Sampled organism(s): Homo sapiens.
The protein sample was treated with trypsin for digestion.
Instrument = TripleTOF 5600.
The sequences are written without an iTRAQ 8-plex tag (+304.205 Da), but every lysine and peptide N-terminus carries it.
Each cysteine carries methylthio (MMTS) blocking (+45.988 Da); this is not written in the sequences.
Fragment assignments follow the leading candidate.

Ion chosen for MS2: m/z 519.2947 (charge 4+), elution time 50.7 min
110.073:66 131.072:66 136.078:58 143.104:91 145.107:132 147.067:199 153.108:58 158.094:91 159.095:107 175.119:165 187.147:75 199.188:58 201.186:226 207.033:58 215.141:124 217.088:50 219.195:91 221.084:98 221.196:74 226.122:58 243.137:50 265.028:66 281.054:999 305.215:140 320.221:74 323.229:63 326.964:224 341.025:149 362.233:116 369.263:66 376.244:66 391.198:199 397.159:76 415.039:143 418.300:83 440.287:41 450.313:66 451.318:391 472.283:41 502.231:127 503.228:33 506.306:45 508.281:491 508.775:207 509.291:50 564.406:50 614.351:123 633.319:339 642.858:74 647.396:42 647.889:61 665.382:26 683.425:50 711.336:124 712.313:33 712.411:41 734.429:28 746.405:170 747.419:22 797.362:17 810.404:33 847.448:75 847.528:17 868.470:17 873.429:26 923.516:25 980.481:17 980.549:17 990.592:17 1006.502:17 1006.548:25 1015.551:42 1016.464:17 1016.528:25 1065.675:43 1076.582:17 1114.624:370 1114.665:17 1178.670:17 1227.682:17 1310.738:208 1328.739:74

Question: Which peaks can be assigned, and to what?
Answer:
175.119,y1
391.198,y3
633.319,y5
746.405,y6
847.448,y7
362.233,b1
1015.551,b7
508.281,b7²⁺
1114.624,b8
1227.682,b9
614.351,b9²⁺
1328.739,b10
158.094,y1-NH3
502.231,y4-H2O
1310.738,b10-H2O
712.411,b11-H2O²⁺

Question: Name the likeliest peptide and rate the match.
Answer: GPVREGDVLTLLESER
Probability correct: 90%

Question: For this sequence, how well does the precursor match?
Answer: The m/z calculates to 519.2916, so the error is +6.0 ppm.

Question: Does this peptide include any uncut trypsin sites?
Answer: 1 altogether: after R4.

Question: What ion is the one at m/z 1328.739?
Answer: m/z 1328.739: b10, the first 10 residues (GPVREGDVLT), charge 1+.